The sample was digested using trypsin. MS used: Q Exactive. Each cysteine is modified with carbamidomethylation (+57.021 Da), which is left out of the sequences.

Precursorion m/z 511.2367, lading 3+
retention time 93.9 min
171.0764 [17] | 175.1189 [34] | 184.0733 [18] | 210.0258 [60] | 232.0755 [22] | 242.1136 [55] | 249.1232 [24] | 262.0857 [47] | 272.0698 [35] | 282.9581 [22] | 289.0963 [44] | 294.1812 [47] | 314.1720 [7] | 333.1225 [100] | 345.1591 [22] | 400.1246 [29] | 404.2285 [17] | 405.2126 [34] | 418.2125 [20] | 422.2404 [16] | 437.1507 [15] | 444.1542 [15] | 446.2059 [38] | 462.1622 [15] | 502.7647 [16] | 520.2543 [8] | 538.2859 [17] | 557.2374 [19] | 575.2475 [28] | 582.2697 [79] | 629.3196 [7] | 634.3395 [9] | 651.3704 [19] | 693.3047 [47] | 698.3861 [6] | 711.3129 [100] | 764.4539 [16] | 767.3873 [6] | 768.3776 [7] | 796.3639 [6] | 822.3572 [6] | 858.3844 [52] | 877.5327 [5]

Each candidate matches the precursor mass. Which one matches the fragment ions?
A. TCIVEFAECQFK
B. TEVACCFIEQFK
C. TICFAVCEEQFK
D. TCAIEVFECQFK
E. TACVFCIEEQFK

D. In terms of matched b and y ions, the counts are 5 for A, 2 for B, 2 for C, 9 for D and 3 for E.

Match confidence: 99%
Fragment assignments: y2 +FK 294.1812, y3 +Q 422.2404, y4 +C 582.2697, y5 +E 711.3129, y6 +F 858.3844, b2 +TC 262.0857, b3 +A 333.1225, b4 +I 446.2059, b5 +E 575.2475, y3-H2O 404.2285, y3-NH3 405.2126, y5-H2O 693.3047, b5-H2O 557.2374, a4 418.2125, int. CA 232.0755, int. CQ 289.0963, int. AIE 314.1720, int. CAI 345.1591, int. FEC 437.1507